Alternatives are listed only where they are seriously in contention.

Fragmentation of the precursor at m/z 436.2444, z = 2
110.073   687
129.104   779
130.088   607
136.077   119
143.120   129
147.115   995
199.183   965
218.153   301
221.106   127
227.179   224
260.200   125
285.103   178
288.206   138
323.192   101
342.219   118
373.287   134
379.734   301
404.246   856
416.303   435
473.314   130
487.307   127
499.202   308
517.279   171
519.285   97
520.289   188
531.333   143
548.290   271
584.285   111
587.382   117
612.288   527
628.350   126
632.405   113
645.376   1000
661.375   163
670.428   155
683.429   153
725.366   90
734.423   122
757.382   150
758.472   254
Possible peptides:
  HM[Oxidation]VDLIK | confident
Chemical formula: C38H66N10O11S | Mass error: +12.5 ppm | Share of listed intensity explained: 51% | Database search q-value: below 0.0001 | Residues the ladder does not order: V3-D4
Identified fragments: y1 at 147.12; y2 at 260.20; y3 at 373.29; y5 at 587.38; y6 at 734.42; b2 at 285.10; b4 at 499.20; b5 at 612.29; b6 at 725.37; y1-H2O at 129.10; y1-NH3 at 130.09; b2-CH4SO at 221.11; b5-CH4SO at 548.29; b6-CH4SO at 661.38; p-CH4SO²⁺ at 404.25; imm. H at 110.07

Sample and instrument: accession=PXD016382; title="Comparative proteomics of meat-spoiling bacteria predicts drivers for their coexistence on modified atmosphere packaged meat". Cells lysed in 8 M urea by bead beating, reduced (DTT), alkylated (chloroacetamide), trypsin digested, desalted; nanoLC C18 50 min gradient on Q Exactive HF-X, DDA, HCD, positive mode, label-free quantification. Sample conditions: material: bacterial cells; medium: meat simulation medium; time: exponential growth phase. Cleaved with trypsin. Fragment spectra were generated by HCD and measured on Q Exactive HF-X.